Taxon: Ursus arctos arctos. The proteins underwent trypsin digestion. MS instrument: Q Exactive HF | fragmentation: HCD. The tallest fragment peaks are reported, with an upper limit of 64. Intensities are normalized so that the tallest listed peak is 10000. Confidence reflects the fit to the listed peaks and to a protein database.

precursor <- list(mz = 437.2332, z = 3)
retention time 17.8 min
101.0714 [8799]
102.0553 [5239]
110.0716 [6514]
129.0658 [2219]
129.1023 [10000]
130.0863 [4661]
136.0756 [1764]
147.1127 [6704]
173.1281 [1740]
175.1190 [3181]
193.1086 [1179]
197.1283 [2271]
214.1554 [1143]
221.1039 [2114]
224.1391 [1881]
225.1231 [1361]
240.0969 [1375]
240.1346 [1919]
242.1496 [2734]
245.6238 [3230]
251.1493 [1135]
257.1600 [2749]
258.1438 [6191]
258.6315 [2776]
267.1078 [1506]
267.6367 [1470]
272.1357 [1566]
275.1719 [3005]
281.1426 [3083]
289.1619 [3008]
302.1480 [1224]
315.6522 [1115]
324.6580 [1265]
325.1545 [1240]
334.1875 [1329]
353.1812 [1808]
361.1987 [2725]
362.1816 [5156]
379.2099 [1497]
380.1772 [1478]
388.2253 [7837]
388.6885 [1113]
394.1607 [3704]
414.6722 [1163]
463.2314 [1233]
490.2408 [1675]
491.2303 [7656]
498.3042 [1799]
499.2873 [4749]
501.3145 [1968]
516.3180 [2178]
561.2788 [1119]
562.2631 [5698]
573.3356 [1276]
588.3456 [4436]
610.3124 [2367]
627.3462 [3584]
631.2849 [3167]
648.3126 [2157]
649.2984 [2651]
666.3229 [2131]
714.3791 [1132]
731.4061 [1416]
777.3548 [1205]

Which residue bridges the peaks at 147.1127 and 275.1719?
Gap of 128.0592 observed, consistent with residue mass 128.0586 for glutamine (Q).

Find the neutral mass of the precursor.
1308.678 Da; that is (m/z − 1.00728) times 3.

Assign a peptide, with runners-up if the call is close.
QLHEASQQLQK [99%]

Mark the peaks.
y1 = 147.11, y2 = 275.17, y4 = 516.32, y6 = 731.41, b2 = 242.15, b3 = 379.21, b6 = 666.32, y1-H2O = 129.10, y1-NH3 = 130.09, y2-H2O = 257.16, y2-NH3 = 258.14, y4-H2O = 498.30, y4-NH3 = 499.29, y5-NH3 = 627.35, y6-NH3 = 714.38, b2-H2O = 224.14, b2-NH3 = 225.12, b3-H2O = 361.20, b3-NH3 = 362.18, b4-H2O = 490.24, b4-NH3 = 491.23, b4-H2O++ = 245.62, b5-H2O = 561.28, b5-NH3 = 562.26, b5-H2O++ = 281.14, b6-H2O = 648.31, b6-NH3 = 649.30, b6-H2O++ = 324.66, b6-NH3++ = 325.15, b7-NH3 = 777.35, b7-H2O++ = 388.69, a1 = 101.07, a2 = 214.16, int. LH = 251.15, int. HE = 267.11, imm(E) = 102.06, imm(H) = 110.07

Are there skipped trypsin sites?
There are none.

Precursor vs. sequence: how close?
By calculation the m/z is 437.2335, which means an error of -0.6 ppm.

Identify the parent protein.
Apolipoprotein B (APOB, A0A452SJS0, Ursus americanus), residues 4237 to 4247 (shared; other genes: 1).